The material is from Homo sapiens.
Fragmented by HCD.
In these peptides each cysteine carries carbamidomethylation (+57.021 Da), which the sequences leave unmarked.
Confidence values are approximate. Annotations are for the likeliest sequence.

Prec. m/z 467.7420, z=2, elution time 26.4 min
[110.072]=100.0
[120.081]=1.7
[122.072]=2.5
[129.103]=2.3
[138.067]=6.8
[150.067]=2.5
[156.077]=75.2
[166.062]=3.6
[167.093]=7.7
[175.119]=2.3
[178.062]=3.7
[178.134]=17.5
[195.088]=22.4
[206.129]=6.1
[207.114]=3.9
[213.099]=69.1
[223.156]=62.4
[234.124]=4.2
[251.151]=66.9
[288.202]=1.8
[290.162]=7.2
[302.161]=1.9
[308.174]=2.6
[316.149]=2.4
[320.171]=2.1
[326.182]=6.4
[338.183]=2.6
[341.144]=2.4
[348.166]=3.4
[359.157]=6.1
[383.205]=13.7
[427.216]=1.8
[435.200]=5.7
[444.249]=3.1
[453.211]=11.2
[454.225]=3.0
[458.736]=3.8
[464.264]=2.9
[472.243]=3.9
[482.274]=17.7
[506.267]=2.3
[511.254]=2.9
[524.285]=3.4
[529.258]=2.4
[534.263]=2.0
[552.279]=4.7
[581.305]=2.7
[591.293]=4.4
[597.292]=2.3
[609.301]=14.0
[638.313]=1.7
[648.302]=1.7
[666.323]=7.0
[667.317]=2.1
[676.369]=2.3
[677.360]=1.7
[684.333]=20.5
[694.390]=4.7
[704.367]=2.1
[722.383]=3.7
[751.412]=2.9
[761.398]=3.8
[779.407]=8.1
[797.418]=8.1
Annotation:
m/z 110.072: imm(H)
m/z 138.067: y1-H2O
m/z 156.077: y1
m/z 195.088: y2-H2O
m/z 213.099: y2
m/z 223.156: a2
m/z 251.151: b2
m/z 308.174: y3-H2O
m/z 316.149: internal LSD
m/z 320.171: b3-H2O
m/z 326.182: y3
m/z 338.183: b3
m/z 359.157: internal SDVG
m/z 383.205: y4
m/z 435.200: b4-H2O
m/z 453.211: b4
m/z 458.736: prec-H2O²⁺
m/z 482.274: y5
m/z 524.285: a5
m/z 552.279: b5
m/z 581.305: a6
m/z 591.293: b6-H2O
m/z 609.301: b6
m/z 666.323: y7-H2O
m/z 684.333: y7
m/z 694.390: a7
m/z 722.383: b7
m/z 751.412: a8
m/z 761.398: b8-H2O
m/z 779.407: b8
m/z 797.418: y8
ID: HLSDVGIGH, near certain
Explained intensity: 83%; Cleavages seen: 8 of 8; From protein: F-box/LRR-repeat protein 14 (FBXL14, Q8N1E6); Position in protein: 181-189; Organism: Homo sapiens